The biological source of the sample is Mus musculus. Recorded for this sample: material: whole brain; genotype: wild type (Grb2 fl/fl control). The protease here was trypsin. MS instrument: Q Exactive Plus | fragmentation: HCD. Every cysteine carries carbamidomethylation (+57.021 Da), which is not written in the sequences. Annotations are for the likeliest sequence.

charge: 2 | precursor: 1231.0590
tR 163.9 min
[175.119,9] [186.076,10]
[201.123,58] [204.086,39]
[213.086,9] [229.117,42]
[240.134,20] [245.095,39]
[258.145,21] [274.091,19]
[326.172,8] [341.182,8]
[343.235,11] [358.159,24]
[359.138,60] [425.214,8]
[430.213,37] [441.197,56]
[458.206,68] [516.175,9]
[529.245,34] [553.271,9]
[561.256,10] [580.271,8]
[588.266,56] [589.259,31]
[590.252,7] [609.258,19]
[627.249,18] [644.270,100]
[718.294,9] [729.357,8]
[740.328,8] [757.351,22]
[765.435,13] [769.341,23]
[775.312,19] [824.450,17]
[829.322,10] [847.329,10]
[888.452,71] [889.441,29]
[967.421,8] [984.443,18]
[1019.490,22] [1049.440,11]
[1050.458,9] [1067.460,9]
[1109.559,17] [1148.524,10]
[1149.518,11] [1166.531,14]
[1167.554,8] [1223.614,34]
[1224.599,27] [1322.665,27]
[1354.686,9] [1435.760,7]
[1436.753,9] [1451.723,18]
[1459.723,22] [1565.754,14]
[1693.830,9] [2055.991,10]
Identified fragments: 201.123 [a2] | 229.117 [b2] | 358.159 [b3] | 359.138 [int. PM(+15.99)N] | 441.197 [b4-H2O] | 458.206 [int. PM(+15.99)NV] | 529.245 [int. PM(+15.99)NVA] | 588.266 [b5-H2O] | 644.270 [int. PM(+15.99)NVAD] | 769.341 [b6] | 824.450 [y8-CH4SO] | 888.452 [y8] | 967.421 [b8-NH3] | 984.443 [b8] | 1019.490 [y9] | 1067.460 [b9-H2O] | 1148.524 [y10] | 1149.518 [y10 isotope] | 1166.531 [b10-H2O]
Proposed peptide: DIETFYNTTVEEMPM(+15.99)NVADLI
Confidence: fairly high
Mods: oxidation on M15
Elemental formula: C107H165N23O39S2
Mass error: -1.7 ppm
Backbone bonds with an ion: 7 of 20
Observed mass: 2460.103 Da
Residues the ladder does not order: D1-I2, T4-Y6, N7-T8, T9-E11, P14-I21